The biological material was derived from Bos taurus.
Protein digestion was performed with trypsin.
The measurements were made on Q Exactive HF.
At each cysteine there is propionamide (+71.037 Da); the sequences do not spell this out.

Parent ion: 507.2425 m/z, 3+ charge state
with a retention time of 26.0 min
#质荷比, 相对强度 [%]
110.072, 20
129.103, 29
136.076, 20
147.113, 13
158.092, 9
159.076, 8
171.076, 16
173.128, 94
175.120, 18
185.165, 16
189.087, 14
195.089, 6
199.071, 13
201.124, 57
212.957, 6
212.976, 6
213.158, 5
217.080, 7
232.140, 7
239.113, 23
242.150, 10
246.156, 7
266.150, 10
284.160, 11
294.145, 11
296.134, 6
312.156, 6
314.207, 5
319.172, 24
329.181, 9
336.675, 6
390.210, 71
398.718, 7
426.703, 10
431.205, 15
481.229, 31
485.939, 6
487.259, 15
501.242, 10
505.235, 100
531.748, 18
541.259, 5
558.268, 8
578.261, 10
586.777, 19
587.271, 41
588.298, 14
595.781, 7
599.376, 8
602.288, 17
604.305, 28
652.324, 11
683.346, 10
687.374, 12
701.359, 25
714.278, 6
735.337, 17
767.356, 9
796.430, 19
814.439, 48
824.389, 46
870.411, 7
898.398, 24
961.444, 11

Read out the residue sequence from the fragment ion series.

The precursor, m/z 507.2425 with charge state 3+, has neutral mass 1518.706 Da.

y ladder from the C-terminus, baseline water + proton = 19.018:
y1 175.120: +156.102 = R
y2 232.140: +57.020 = G
y3 319.172: +87.032 = S
y4 390.210: +71.038 = A
y5 505.235: +115.025 = D
y6 604.305: +99.070 = V
y7 767.356: +163.051 = Y
y8 824.389: +57.033 = G
y9 961.444: +137.055 = H
Last y -> MH+ (whole peptide): 558.27 = a stretch of undetermined residues

Together the steps give (558.27 Da)HGYVDASGR, with each open stretch written as its mass.

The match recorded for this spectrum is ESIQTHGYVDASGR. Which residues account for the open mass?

- ESIQT: calculated 558.265, observed 558.27
Its calculated mass is 1518.706 Da, and the precursor gives 1518.706.

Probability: 99%
Fragment assignments:
ion	m/z
immonium H	110.072
immonium Y	136.076
y(1)-NH3	158.092
internal AS	159.076
internal SI-CO	173.128
y(1)	175.120
a(2)	189.087
internal HG	195.089
b(2)-H2O	199.071
internal SI	201.124
b(2)	217.080
y(2)	232.140
internal TH	239.113
internal IQ	242.150
y(6)-NH3²⁺	294.145
internal THG	296.134
b(3)-H2O	312.156
y(3)	319.172
internal SIQ	329.181
y(4)	390.210
y(9)²⁺	481.229
p-H2O³⁺	501.242
y(5)	505.235
y(10)²⁺	531.748
b(5)-H2O	541.259
y(11)-H2O²⁺	586.777
y(6)-NH3	587.271
y(11)²⁺	595.781
y(6)	604.305
y(12)²⁺	652.324
b(7)-H2O	735.337
y(7)	767.356
y(8)	824.389
b(8)-H2O	898.398
y(9)	961.444